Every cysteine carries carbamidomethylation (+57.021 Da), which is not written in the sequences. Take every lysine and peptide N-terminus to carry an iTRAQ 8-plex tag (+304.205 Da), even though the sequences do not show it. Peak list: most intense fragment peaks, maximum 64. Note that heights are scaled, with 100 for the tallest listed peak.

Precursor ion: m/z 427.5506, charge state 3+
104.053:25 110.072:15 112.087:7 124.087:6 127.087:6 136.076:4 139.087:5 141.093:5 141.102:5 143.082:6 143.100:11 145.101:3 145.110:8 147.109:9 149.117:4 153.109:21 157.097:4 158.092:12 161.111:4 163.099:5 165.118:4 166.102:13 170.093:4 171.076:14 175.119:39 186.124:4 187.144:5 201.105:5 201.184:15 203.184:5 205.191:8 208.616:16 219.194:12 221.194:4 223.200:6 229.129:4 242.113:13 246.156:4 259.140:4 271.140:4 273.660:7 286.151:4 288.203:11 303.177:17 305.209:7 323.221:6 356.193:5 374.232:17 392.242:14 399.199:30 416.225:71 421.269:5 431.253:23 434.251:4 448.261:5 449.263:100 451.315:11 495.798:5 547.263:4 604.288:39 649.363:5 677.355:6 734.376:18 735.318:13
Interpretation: SGPMGMP(+15.99)GAR
Match confidence: firm
Modifications: oxidation on P7
Chemical formula: C45[13C]7H89N16[15N]O16S2
Bonds covered: 9 of 9
Source protein: Collagen type I alpha 2 (COLlA2, E2IPR2)
Organism: Ctenopharyngodon idella
Stretches of unproven order: none
Ion assignments: b2 at 449.26; y4 at 416.23; y6 at 604.29; y1 at 175.12; y4-NH3 at 399.20; imm. M at 104.05; b2-H2O at 431.25; b5 at 734.38; y3 at 303.18; y4++ at 208.62; internal P(+15.99)G at 171.08; b1 at 392.24; internal P(+15.99)GA at 242.11; y7 at 735.32; y1-NH3 at 158.09; tag ion at 305.21; imm. R-NH3 at 112.09; internal P(+15.99)G-CO at 143.08; b4 at 677.36; a4 at 649.36; a2 at 421.27; y2-NH3 at 229.13; y3-NH3 at 286.15; y5 at 547.26; y2 at 246.16

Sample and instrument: Cleaved with trypsin. Instrument for these spectra: Q Exactive.